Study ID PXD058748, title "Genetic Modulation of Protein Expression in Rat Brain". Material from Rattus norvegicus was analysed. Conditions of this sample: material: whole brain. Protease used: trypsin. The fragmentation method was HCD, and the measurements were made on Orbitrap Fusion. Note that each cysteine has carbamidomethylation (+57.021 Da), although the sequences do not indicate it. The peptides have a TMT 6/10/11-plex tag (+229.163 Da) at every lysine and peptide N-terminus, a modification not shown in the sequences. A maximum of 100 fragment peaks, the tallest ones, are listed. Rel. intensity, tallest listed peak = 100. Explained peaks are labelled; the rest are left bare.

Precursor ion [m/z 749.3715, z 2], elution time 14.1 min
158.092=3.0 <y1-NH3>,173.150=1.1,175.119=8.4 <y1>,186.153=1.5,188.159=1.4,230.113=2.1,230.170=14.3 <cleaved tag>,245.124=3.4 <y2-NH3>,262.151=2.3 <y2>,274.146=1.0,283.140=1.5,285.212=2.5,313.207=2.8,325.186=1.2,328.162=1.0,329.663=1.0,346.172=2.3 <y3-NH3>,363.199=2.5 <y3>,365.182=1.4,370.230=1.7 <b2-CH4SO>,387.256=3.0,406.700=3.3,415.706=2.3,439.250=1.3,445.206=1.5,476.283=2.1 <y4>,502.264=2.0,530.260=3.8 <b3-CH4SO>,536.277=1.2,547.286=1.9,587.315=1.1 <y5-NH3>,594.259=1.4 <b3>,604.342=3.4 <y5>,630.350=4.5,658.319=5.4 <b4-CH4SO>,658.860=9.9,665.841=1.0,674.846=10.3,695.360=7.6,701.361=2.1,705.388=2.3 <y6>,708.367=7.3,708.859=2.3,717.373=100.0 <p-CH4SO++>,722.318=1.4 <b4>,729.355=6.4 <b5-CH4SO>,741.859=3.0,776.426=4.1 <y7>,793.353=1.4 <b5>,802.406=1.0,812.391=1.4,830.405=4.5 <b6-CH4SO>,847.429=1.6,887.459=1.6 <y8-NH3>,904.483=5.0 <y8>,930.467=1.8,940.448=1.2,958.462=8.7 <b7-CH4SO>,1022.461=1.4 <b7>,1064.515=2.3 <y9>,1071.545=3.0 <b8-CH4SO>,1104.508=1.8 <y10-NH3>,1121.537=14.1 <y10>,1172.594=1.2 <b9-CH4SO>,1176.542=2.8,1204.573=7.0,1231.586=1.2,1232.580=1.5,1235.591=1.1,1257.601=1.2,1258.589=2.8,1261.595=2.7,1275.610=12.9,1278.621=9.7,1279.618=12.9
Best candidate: M(ox)GCQATQLTSR
P(correct): 0.99
Modified residues: oxidation on M1 | Calculated monoisotopic mass: 1496.7278 Da | Precursor mass error: +0.4 ppm | Matched intensity: 60% | Protein's organism: Rattus norvegicus